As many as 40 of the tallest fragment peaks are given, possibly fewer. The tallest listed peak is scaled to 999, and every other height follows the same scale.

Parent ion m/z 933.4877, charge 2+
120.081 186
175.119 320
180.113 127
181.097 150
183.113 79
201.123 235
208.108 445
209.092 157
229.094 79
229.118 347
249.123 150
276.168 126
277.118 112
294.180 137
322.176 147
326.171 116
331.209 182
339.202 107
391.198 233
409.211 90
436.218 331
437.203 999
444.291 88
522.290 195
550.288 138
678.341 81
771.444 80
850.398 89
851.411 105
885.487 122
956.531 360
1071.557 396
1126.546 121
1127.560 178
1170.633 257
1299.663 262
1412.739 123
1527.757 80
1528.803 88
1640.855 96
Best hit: QPLDIEVDANNNVIGVR
Est. probability: 0.99
Lower-ranked matches: none close
Mods: none | Formula: C79H132N24O28 | Matched intensity: 72% | Bond coverage: 12 of 16 | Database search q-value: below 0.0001 | Residues the ladder does not order: Q1-P2, N11-V13, G15-V16
Peaks accounted for:
120.081 186 ?
175.119 320 y1
180.113 127 ?
181.097 150 ?
183.113 79 ?
201.123 235 LD-CO internal
208.108 445 b2-H2O
209.092 157 b2-NH3
229.094 79 NN internal
229.118 347 LD internal
249.123 150 ?
276.168 126 ?
277.118 112 ?
294.180 137 ?
322.176 147 b3-NH3
326.171 116 PLD internal
331.209 182 y3
339.202 107 b3
391.198 233 ?
409.211 90 ?
436.218 331 b4-H2O
437.203 999 b4-NH3
444.291 88 y4
522.290 195 ?
550.288 138 b5-NH3
678.341 81 b6-H2O
771.444 80 y7
850.398 89 ?
851.411 105 ?
885.487 122 y8
956.531 360 y9
1071.557 396 y10
1126.546 121 ?
1127.560 178 ?
1170.633 257 y11
1299.663 262 y12
1412.739 123 y13
1527.757 80 y14
1528.803 88 ?
1640.855 96 y15

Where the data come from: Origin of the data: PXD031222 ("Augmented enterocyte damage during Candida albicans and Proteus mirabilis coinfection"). Organisms in this study: Candida albicans and Proteus mirabilis HI4320. Digestion protease: trypsin. MS/MS acquired on Q Exactive HF.